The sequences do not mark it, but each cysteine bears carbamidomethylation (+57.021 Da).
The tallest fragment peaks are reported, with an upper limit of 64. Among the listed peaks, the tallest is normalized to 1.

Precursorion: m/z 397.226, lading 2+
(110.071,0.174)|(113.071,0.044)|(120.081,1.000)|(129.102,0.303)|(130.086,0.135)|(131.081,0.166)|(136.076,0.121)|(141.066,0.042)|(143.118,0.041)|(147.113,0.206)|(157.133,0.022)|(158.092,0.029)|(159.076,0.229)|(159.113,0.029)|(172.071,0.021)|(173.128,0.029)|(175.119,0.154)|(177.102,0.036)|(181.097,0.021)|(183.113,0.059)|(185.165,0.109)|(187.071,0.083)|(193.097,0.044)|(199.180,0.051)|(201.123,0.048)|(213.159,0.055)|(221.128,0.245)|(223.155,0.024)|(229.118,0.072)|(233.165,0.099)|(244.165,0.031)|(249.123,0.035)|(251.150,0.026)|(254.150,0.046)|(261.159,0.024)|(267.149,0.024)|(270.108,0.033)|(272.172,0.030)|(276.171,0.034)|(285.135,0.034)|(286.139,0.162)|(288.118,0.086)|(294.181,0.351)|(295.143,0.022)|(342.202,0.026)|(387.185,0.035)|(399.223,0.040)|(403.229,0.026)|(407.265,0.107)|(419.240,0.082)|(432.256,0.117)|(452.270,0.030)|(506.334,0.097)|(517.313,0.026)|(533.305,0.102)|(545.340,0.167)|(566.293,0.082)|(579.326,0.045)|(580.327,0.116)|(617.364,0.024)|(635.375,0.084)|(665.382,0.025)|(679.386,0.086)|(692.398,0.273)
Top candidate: TGEVIFK (confident, 99%)
Cleavages seen: 6 of 6
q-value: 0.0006
From protein: Bardet-Biedl syndrome 2 protein homolog (BBS2, Q32L13)
Residues: 276-282
Protein's organism: Bos taurus
Precursor neutral mass: 792.437 Da
Stretches of unproven order: none
Peak labels: 120.081: Imm-F; 129.102: y1-H2O; 130.086: y1-NH3; 131.081: a2; 141.066: b2-H2O; 147.113: y1; 159.076: b2; 185.165: int VI-CO; 187.071: int GE; 201.123: int EV-CO; 213.159: int VI; 229.118: int EV; 233.165: int IF-CO; 261.159: int IF; 270.108: b3-H2O; 276.171: y2-H2O; 286.139: int GEV; 288.118: b3; 294.181: y2; 342.202: int EVI; 387.185: b4; 399.223: int GEVI; 407.265: y3; 506.334: y4; 617.364: y5-H2O; 635.375: y5; 692.398: y6

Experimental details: Taxonomy: Bos taurus. Proteins were digested with trypsin. The instrument was Orbitrap Exploris 480, and the fragmentation method was HCD.